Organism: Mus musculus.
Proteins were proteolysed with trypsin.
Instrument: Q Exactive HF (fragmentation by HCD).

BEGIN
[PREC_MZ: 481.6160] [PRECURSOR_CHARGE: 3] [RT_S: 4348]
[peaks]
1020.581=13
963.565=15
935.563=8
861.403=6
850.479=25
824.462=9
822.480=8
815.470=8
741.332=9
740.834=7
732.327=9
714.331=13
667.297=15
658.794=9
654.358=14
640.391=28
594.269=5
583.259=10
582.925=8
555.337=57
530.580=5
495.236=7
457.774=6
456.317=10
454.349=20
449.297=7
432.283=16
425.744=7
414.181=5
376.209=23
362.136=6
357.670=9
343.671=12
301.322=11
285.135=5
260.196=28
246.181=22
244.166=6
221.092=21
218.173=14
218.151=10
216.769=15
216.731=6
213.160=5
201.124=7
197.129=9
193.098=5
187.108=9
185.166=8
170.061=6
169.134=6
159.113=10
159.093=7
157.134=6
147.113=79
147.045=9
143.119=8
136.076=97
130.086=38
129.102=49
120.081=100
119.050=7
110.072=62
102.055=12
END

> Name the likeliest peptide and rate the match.
YGIPDRTALPVIK (confident, 99%)

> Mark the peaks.
y1-H2O: 129.10
y1-NH3: 130.09
Imm-Y: 136.08
y1: 147.11
a2: 193.10
b2: 221.09
y2: 260.20
y8^2+: 449.30
y4: 456.32
y10^2+: 555.34
y12^2+: 640.39
internal PDRTAL: 654.36

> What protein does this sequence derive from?
VWFA and cache domain-containing protein 1 (Cachd1, Q6PDJ1), residues 422 to 434.